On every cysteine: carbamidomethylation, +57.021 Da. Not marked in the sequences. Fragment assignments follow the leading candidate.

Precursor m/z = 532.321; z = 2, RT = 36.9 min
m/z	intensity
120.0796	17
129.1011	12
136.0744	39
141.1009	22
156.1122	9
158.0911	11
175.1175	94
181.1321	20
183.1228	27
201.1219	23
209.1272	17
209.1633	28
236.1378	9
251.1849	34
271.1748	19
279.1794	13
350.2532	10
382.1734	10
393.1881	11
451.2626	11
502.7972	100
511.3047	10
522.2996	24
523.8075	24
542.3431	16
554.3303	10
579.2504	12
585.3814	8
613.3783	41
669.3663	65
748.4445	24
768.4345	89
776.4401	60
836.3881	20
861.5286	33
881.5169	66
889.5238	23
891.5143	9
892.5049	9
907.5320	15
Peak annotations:
175.1175: y1
451.2626: y3
522.2996: y4
669.3663: y5
768.4345: y6
881.5169: y7
183.1228: b1
542.3431: b4
613.3783: b5
776.4401: b6
889.5238: b7
158.0911: y1-NH3
271.1748: y2-NH3
279.1794: b2-NH3
585.3814: a5
748.4445: a6
861.5286: a7
523.8075: parent-NH3^2
382.1734: int. FAY
120.0796: immonium F
136.0744: immonium Y
Peptide: [Delta:H(2)C(2)]-RIVFAYLR - 90%
Theoretical neutral mass: 1062.6338 Da; Protein match: Large ribosomal subunit protein bL17 (rplQ, A5FN14); Protein positions: 64-71; Protein's organism: Flavobacterium johnsoniae; Order not shown by the fragments: none

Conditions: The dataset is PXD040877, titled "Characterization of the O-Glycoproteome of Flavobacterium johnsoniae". Source species: Flavobacterium johnsoniae UW101. Experimental condition: strain: UW101; material: soluble fraction; extract: SDS-PAGE gel bands, trypsin digest. Digestion protease: trypsin. Measured on Orbitrap Fusion Lumos.